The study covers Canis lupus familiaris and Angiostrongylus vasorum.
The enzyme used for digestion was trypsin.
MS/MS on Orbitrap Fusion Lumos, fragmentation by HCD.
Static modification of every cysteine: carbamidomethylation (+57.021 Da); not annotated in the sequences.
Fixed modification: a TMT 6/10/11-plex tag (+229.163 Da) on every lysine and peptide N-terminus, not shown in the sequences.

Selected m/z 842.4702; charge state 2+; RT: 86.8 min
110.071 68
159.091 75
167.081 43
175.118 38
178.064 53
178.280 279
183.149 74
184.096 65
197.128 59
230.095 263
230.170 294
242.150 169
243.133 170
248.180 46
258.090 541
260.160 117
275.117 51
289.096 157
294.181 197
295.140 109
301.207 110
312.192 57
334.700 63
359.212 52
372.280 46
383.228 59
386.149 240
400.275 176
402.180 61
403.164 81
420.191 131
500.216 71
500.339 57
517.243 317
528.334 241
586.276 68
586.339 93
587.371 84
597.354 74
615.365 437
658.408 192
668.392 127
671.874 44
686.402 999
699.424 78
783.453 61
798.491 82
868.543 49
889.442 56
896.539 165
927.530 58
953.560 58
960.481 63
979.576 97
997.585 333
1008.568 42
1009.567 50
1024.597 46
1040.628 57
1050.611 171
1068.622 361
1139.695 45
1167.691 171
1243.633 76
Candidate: AVQSAPITAVPCQL (prob. 0.99)
PTMs: only the fixed ones; Elemental formula: C71[13C]4H127N18[15N]O22S; Calculated monoisotopic mass: 1682.9228 Da; Precursor error: +1.8 ppm; Cleavages seen: 12 of 13; Peptide ends: one end was not made by the enzyme; Order taken from the database: Q13-L14
Identified fragments:
260.160 y_2
420.191 y_3
517.243 y_4
301.207 b_1
400.275 b_2
528.334 b_3
615.365 b_4
686.402 b_5
783.453 b_6
896.539 b_7
997.585 b_8
1068.622 b_9
1167.691 b_10
242.150 y_2-H2O
243.133 y_2-NH3
402.180 y_3-H2O
403.164 y_3-NH3
500.216 y_4-NH3
597.354 b_4-H2O
668.392 b_5-H2O
979.576 b_8-H2O
1050.611 b_9-H2O
372.280 a_2
500.339 a_3
587.371 a_4
658.408 a_5
868.543 a_7
1040.628 a_9
1139.695 a_10
197.128 int VP
230.095 int PC-CO
258.090 int PC
289.096 int CQ
294.181 int PIT-H2O
312.192 int PIT
383.228 int APIT
386.149 int PCQ
230.170 whole tag